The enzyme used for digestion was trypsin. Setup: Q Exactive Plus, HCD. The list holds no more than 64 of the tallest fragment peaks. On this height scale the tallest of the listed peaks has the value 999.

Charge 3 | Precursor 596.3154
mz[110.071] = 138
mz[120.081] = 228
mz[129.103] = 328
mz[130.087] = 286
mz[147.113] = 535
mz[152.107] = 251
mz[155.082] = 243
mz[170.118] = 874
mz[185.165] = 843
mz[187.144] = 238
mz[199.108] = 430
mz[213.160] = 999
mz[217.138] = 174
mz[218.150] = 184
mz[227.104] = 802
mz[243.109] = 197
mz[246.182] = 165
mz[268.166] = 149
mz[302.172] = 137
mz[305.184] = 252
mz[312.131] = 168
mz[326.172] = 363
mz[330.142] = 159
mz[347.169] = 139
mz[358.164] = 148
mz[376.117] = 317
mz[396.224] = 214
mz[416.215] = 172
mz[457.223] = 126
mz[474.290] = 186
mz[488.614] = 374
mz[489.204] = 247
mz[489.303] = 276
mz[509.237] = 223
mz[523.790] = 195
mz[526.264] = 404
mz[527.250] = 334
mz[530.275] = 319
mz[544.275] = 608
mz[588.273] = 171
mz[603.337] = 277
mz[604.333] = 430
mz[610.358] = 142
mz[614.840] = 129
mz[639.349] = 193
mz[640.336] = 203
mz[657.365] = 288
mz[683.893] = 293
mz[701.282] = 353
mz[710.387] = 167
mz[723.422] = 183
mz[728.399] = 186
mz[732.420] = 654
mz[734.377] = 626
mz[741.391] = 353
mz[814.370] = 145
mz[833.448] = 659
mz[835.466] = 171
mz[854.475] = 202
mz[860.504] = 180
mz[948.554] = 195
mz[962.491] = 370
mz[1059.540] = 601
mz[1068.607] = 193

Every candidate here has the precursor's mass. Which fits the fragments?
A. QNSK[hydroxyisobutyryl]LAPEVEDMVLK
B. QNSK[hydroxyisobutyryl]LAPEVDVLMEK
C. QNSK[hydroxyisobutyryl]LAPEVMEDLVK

C, sequence QNSK[hydroxyisobutyryl]LAPEVMEDLVK. Counting the matched b and y ions gives 11 for A, 11 for B and 15 for C.

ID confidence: 90%
Fragment assignments: 833.448 y7, 734.377 y6, 544.275 b4, 1059.540 y9, 147.113 y1, 526.264 b4-H2O, 962.491 y8, 326.172 int(PEV), 701.282 int(PEVMED), 527.250 b4-NH3, 129.103 y1-H2O, 530.275 y9++, 376.117 int(MED), 657.365 b5, 130.087 y1-NH3, 603.337 y5, 489.204 int(EVME), 640.336 b5-NH3, 243.109 b2, 639.349 b5-H2O, 728.399 b6, 474.290 y4, 416.215 int(NSK[hydroxyisobutyryl]), 312.131 b3-H2O, 710.387 b6-H2O, 246.182 y2, 330.142 b3, 358.164 int(EDL), 302.172 y5++